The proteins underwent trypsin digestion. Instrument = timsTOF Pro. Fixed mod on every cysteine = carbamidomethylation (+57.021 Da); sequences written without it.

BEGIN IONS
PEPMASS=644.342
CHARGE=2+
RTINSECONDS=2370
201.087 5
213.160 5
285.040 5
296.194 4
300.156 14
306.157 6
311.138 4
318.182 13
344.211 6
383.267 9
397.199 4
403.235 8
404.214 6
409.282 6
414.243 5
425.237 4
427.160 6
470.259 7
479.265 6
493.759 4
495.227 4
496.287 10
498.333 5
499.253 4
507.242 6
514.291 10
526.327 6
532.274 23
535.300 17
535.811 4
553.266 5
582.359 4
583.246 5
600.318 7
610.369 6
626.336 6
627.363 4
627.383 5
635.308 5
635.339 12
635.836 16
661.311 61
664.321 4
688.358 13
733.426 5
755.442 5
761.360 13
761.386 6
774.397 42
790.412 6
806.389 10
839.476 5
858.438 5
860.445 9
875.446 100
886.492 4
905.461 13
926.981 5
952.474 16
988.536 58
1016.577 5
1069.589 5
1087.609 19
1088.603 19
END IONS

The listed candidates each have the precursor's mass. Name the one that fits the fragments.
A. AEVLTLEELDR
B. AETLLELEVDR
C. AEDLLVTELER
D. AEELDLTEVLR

A, which is AEVLTLEELDR.

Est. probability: 0.99
Assigned peaks: 875.45: y7, 661.31: y5, 988.54: y8, 774.40: y6, 532.27: y4, 1088.60: y9+i, 1087.61: y9, 535.30: y9-H2O²⁺, 635.84: precursor-NH3²⁺, 300.16: b3, 635.34: precursor-H2O²⁺, 514.29: b5, 403.24: y3, 600.32: y10-NH3²⁺, 213.16: internal VL, 201.09: b2, 1069.59: y9-H2O, 627.36: b6
Further peaks fit a co-eluting peptide: IGVLVAVESTGDK, 2+, precursor 644.36. Ions: 383.27: b4, 507.24: y5, 806.39: y8, 905.46: y9